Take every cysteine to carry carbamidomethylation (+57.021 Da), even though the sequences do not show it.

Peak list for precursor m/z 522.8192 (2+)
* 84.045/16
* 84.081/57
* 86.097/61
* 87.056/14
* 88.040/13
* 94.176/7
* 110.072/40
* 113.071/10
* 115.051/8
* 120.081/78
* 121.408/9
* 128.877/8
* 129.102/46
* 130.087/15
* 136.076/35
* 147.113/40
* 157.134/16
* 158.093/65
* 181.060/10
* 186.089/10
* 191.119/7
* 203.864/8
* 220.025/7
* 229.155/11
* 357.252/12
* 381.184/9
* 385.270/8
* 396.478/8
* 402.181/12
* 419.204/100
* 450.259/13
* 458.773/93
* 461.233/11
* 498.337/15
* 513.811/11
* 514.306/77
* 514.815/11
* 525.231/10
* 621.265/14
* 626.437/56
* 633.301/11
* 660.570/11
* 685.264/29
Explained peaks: 147.113 [y1]; 357.252 [y3]; 626.437 [y5]; 419.204 [b3]; 129.102 [y1-H2O]; 130.087 [y1-NH3]; 402.181 [b3-NH3]; 513.811 [prec-H2O++]; 514.306 [prec-NH3++]; 84.081 [Imm-K-NH3]; 86.097 [Imm-L/I]; 88.040 [Imm-D]; 120.081 [Imm-F]
Shortlist:
- RFDLRPLK	fair
Measured neutral mass: 1043.624 Da

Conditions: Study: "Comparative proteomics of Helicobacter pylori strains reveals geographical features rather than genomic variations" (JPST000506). Experimental condition: organism: Helicobacter pylori. Digestion was done with trypsin.